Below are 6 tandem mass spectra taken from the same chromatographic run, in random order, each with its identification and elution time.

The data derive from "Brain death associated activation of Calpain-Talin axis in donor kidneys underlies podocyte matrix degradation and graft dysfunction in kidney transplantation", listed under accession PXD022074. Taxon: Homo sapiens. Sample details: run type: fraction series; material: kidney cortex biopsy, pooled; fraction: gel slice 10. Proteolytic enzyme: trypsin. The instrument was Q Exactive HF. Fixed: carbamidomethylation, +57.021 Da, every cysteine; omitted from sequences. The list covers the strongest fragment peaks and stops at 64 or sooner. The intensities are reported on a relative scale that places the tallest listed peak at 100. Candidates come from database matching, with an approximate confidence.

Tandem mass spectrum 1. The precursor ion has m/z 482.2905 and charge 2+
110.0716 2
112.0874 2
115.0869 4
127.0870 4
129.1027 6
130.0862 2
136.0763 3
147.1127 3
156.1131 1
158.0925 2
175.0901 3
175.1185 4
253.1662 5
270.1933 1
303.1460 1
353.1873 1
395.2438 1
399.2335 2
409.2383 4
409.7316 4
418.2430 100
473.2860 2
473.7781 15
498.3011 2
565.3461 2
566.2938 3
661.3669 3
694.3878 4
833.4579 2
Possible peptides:
* LREVYRK: firm
Peaks accounted for:
y1: 147.1127
y4: 565.3461
y5: 694.3878
b2: 270.1933
b3: 399.2335
b4: 498.3011
b5: 661.3669
b6 2+: 409.2383
y1-H2O: 129.1027
y1-NH3: 130.0862
y6-NH3: 833.4579
b2-NH3: 253.1662
prec-H2O 2+: 473.2860
prec-NH3 2+: 473.7781
immonium R-NH3: 112.0874
immonium Y: 136.0763
Elution time: 21.2 minutes

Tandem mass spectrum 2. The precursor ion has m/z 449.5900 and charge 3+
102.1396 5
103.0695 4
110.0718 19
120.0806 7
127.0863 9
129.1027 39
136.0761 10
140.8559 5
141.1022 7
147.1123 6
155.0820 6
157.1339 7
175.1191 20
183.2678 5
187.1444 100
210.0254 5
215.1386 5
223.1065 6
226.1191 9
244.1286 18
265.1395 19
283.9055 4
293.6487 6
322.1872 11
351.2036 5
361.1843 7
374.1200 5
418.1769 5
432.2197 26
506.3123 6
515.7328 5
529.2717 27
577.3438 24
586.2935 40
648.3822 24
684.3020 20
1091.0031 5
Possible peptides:
* AHLLAAALGPAGER: firm
Peaks accounted for:
y1: 175.1191
y3: 361.1843
y4: 432.2197
y5: 529.2717
y5 2+: 265.1395
y6: 586.2935
y6 2+: 293.6487
b3: 322.1872
b5: 506.3123
b6: 577.3438
b7: 648.3822
internal GP-CO: 127.0863
internal GP: 155.0820
internal GPA: 226.1191
immonium H: 110.0718
Elution time: 41.0 minutes

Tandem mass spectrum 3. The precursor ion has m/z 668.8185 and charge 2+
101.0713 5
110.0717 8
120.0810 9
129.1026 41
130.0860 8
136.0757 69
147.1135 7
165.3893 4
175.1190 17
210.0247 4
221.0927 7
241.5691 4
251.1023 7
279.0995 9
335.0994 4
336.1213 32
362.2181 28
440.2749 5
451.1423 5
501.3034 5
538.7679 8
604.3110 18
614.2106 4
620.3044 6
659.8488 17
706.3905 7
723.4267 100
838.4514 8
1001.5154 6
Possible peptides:
* YGDYDPSVHKR: firm
Peaks accounted for:
y1: 175.1190
y3: 440.2749
y6: 723.4267
y6 2+: 362.2181
y7: 838.4514
y8: 1001.5154
b2: 221.0927
b3: 336.1213
b5: 614.2106
internal DY-CO: 251.1023
internal DY: 279.0995
immonium H: 110.0717
immonium Y: 136.0757
Elution time: 23.7 minutes

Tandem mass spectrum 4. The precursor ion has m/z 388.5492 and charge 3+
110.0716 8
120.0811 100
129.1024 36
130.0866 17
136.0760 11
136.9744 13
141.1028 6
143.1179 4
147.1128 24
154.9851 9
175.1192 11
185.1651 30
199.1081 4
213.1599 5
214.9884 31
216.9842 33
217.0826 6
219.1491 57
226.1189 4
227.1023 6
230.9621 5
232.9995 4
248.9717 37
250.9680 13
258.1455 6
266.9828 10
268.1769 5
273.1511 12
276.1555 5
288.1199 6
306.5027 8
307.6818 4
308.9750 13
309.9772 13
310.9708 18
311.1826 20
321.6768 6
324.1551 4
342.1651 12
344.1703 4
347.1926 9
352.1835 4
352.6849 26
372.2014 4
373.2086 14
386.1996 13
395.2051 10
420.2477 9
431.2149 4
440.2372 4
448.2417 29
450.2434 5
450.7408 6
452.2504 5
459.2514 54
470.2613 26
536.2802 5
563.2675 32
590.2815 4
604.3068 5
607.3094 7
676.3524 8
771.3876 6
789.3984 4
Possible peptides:
* FVPGRHPPEK: firm
Peaks accounted for:
y1: 147.1128
y2: 276.1555
y3: 373.2086
y4: 470.2613
y8 2+: 459.2514
y8 3+: 306.5027
y1-H2O: 129.1024
y1-NH3: 130.0866
y2-H2O: 258.1455
y4-H2O: 452.2504
y8-H2O 2+: 450.2434
y8-NH3 2+: 450.7408
a2: 219.1491
internal PGR: 311.1826
internal PPE: 324.1551
internal PGRH: 448.2417
immonium H: 110.0716
immonium F: 120.0811
Elution time: 21.8 minutes

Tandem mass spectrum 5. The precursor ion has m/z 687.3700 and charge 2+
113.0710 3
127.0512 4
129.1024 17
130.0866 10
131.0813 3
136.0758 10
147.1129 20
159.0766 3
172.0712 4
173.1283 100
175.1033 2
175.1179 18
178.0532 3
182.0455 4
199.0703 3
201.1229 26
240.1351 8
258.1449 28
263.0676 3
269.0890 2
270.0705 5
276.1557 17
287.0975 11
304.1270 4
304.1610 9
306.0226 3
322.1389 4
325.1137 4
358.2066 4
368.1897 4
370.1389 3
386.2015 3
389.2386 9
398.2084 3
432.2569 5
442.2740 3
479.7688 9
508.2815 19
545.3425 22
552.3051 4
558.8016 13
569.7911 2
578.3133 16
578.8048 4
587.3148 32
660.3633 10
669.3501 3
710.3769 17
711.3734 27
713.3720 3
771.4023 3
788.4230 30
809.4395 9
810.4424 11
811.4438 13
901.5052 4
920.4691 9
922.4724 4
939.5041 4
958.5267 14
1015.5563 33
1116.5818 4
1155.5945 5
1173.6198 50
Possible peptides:
* SIGTGGIQDLKER: firm
Peaks accounted for:
y1: 175.1179
y2: 304.1610
y3: 432.2569
y4: 545.3425
y5: 660.3633
y6: 788.4230
y7: 901.5052
y8: 958.5267
y8 2+: 479.7688
y9: 1015.5563
y9 2+: 508.2815
y10: 1116.5818
y10 2+: 558.8016
y11: 1173.6198
y11 2+: 587.3148
b2: 201.1229
b3: 258.1449
y6-NH3: 771.4023
y6-NH3 2+: 386.2015
y11-H2O: 1155.5945
y11-H2O 2+: 578.3133
y11-NH3 2+: 578.8048
b3-H2O: 240.1351
b5-H2O: 398.2084
a2: 173.1283
internal GT-CO: 131.0813
internal GT: 159.0766
Another precursor seems to contribute: GNDM(+15.99)QVGTYIEK, charge 2, m/z 685.82; its peaks: y1 147.1129, b2 172.0712, y2 276.1557, b3 287.0975, y3 389.2386, y4 552.3051, y7 809.4395
Elution time: 34.3 minutes

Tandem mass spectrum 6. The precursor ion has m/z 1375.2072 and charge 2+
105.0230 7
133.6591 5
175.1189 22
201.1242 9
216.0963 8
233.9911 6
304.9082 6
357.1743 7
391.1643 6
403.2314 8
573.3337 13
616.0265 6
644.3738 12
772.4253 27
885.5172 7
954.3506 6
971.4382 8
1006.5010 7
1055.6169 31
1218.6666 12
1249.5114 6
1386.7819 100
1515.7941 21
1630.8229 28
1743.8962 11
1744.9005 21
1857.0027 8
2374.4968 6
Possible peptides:
* SLSQSFENLLDEPAYGLIQAGLLDR: firm
Peaks accounted for:
y1: 175.1189
y3: 403.2314
y5: 573.3337
y6: 644.3738
y7: 772.4253
y8: 885.5172
y10: 1055.6169
y11: 1218.6666
y13: 1386.7819
y14: 1515.7941
y15: 1630.8229
y16: 1743.8962
y17: 1857.0027
b2: 201.1242
b9: 1006.5010
internal SQ: 216.0963
internal ENL: 357.1743
y16 isotope: 1744.9005
Elution time: 78.8 minutes